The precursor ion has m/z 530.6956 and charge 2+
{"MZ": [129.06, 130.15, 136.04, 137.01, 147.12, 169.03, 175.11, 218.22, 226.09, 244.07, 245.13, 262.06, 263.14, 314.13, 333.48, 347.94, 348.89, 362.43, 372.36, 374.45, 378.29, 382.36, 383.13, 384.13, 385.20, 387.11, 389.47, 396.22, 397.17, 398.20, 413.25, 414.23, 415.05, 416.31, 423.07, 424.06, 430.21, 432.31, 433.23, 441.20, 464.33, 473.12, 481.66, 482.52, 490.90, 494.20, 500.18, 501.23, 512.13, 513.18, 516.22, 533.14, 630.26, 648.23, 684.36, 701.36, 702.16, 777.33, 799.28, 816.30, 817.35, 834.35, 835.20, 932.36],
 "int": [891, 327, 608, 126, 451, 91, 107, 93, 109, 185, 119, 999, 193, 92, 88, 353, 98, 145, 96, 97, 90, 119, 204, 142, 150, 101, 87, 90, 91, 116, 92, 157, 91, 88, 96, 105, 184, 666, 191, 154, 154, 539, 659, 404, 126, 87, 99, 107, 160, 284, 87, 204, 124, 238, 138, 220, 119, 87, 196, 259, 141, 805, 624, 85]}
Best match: KGEDS(+79.97)SDDK
Confidence: 75%
Lower-ranked matches: KGEDSS(+79.97)DDK 20%
Protein's organism: Mus musculus
Measured neutral mass: 1059.377 Da
Fragment matches, taking the likeliest candidate: 129.06 y1-H2O, 147.12 y1, 169.03 b2-NH3, 262.06 y2, 413.25 b4-NH3, 430.21 b4, 464.33 y4, 481.66 precursor-H3PO4²⁺, 533.14 y5-H3PO4, 648.23 y6-H3PO4, 684.36 b6, 701.36 b7-H3PO4, 702.16 b7-H3PO4 iso1, 777.33 y7-H3PO4, 799.28 b7, 816.30 b8-H3PO4, 817.35 b8-H3PO4 iso1, 834.35 y8-H3PO4, 932.36 y8

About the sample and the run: The sample analysed here came from Mus musculus. Instrument used: Orbitrap Fusion Lumos. Fragments were measured at unit resolution, so match them within 0.5 m/z.